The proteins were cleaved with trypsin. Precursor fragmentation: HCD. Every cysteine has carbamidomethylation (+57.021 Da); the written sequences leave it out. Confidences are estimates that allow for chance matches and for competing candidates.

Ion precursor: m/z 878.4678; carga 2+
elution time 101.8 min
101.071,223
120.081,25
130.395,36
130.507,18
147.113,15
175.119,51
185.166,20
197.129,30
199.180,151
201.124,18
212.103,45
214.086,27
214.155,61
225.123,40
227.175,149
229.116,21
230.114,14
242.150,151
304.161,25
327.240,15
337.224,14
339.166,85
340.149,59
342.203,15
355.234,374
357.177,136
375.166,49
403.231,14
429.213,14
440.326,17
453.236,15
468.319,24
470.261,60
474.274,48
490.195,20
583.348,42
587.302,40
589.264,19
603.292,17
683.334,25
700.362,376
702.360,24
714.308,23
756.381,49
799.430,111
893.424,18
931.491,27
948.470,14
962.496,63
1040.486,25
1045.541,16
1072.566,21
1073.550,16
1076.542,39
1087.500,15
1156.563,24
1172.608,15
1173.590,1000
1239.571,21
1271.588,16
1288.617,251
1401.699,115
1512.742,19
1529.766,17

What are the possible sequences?
ILQIDPNYVPEAVER
ID confidence: 0.99

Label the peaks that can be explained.
101.071 immonium Q | 175.119 y1 | 197.129 internal VP | 199.180 a2 | 201.124 internal ID-CO | 212.103 internal PN | 214.155 internal LQ-CO | 227.175 b2 | 229.116 internal ID | 242.150 internal LQ | 304.161 y2 | 327.240 a3 | 337.224 b3-H2O | 355.234 b3 | 357.177 internal QID | 375.166 internal PNY | 403.231 y3 | 440.326 a4 | 468.319 b4 | 470.261 internal LQID | 490.195 internal DPNY | 583.348 b5 | 587.302 y10++ | 683.334 y6-NH3 | 700.362 y6 | 756.381 y13-H2O++ | 799.430 y7 | 962.496 y8 | 1076.542 y9 | 1156.563 y10-NH3 | 1173.590 y10 | 1271.588 y11-NH3 | 1288.617 y11 | 1401.699 y12 | 1512.742 y13-NH3 | 1529.766 y13